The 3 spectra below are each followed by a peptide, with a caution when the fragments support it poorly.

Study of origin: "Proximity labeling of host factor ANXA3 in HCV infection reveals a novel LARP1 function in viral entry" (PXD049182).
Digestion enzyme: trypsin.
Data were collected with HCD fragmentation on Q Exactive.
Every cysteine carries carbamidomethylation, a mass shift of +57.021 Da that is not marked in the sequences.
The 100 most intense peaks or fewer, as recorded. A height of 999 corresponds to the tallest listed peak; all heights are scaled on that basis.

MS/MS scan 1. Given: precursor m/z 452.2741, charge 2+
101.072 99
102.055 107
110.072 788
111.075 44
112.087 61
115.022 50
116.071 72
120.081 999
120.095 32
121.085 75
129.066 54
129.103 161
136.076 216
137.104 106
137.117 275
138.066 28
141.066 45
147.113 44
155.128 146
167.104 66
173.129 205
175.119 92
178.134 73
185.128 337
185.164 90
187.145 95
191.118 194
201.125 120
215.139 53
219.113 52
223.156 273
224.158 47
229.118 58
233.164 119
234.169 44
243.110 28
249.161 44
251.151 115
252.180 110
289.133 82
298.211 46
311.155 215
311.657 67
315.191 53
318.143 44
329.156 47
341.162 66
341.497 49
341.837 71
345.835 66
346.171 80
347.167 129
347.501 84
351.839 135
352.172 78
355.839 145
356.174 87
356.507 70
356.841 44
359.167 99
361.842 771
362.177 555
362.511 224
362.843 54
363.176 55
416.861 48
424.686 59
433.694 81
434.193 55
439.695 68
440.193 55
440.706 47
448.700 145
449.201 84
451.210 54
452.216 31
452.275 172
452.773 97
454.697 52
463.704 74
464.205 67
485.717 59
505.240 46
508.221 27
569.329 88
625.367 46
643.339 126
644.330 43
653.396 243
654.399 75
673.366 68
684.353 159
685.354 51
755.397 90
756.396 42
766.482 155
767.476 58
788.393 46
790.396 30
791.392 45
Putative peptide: HLNQLIR(+10.01) [very low]
Peak identities:
- y1, 185.128
- y2, 298.211
- y5, 653.396
- y6, 766.482
- b2, 251.151
- a2, 223.156
- prec++, 452.275
- imm Q, 101.072
- imm H, 110.072
- imm H isotope, 111.075
- a2 isotope, 224.158
- prec++ isotope, 452.773
- y5 isotope, 654.399

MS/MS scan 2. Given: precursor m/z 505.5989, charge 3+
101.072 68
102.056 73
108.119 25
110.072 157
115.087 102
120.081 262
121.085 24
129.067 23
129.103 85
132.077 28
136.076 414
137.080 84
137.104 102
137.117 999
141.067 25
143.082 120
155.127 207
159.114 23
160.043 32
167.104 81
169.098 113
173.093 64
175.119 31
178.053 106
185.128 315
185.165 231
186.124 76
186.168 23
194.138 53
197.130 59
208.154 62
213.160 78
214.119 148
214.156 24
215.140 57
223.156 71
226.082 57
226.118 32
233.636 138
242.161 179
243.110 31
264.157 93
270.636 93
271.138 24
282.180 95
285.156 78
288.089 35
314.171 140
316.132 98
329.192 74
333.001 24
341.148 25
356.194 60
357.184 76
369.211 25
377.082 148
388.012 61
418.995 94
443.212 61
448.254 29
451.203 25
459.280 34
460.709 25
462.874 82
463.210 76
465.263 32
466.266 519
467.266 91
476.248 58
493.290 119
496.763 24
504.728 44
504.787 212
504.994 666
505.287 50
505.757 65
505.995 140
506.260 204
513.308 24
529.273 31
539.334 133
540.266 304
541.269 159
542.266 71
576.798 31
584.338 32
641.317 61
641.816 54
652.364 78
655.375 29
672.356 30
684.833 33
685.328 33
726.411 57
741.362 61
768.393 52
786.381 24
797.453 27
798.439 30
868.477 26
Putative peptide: AK(+8.01)PAM(+15.99)PQDSVPSPR(+10.01) [high]
From protein: ATP-citrate synthase (ACLY, P53396)
Residues: 470-483
Order taken from the database: A1-K2, P3-M5, P6-D8, S9-V10
Peak identities:
- y1, 185.128
- y2, 282.180
- y3, 369.211
- y4, 466.266
- y4++, 233.636
- y6, 652.364
- y9++, 496.763
- b2, 208.154
- y4-H2O, 448.254
- b5-CH4SO, 459.280
- imm Q, 101.072
- y4 isotope, 467.266

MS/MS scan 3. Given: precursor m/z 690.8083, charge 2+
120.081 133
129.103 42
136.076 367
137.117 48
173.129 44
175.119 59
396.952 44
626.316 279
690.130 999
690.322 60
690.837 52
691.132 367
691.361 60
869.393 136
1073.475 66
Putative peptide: SGYGFNEPEQSR(+10.01) [fairly high]
From protein: DBIRD complex subunit ZNF326 (ZNF326, Q5BKZ1)
Residues: 91-102
Order taken from the database: S1-Y3, G4-F5, N6-E7, P8-R12
Peak identities:
- y5, 626.316
- y7, 869.393
- y9, 1073.475
- imm F, 120.081
- imm Y, 136.076